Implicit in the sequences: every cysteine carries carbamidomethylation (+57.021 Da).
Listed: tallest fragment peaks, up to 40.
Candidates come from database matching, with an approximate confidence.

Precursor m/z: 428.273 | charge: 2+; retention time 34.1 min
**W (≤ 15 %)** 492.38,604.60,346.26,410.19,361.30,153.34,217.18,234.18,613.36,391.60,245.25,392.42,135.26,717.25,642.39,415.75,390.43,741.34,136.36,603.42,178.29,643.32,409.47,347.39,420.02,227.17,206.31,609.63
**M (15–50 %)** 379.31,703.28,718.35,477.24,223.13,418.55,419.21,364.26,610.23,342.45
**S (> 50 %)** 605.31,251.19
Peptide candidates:
1. HLILPEK[Label:13C(6)]	very strong
PTMs: a heavy SILAC label on K7
Intensity explained: 71%
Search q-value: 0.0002
Protein: U5 small nuclear ribonucleoprotein 200 kDa helicase (Snrnp200, Q6P4T2)
Position in protein: 1288-1294
Species: Mus musculus
Order taken from the database: P5-E6
Fragment matches: 153.34 = y1+, 379.31 = y3+, 492.38 = y4+, 605.31 = y5+, 718.35 = y6+, 251.19 = b2+, 364.26 = b3+, 477.24 = b4+, 703.28 = b6+, 135.26 = y1-H2O+, 361.30 = y3-H2O+, 346.26 = b3-H2O+, 223.13 = a2+, 419.21 = precursor-H2O++

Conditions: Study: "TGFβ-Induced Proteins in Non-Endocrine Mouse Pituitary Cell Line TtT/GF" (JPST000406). Sample origin: Mus musculus. The proteins were cleaved with trypsin. Acquisition instrument: LTQ Orbitrap. Fragment m/z values are accurate only to about 0.5.